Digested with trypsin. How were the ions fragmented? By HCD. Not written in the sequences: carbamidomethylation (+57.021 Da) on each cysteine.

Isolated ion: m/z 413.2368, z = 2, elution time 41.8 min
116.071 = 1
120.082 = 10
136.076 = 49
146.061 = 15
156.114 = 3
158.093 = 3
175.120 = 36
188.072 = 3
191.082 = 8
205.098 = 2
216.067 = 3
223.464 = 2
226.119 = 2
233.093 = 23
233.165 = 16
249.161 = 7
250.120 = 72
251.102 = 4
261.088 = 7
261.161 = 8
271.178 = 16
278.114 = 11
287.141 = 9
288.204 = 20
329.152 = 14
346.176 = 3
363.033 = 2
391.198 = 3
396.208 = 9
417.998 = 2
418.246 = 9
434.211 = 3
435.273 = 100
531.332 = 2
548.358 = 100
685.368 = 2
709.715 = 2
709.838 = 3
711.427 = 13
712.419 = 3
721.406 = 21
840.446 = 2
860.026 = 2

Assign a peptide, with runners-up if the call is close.
#1 NYIFLR (confidence 0.99)

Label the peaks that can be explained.
imm. F 120.082; imm. Y 136.076; y1-17 158.093; y1 175.120; int IF-28 233.165; a2 250.120; b2-17 261.088; int IF 261.161; y2-17 271.178; b2 278.114; y2 288.204; b3 391.198; y3-17 418.246; y3 435.273; y4-17 531.332; y4 548.358; y5 711.427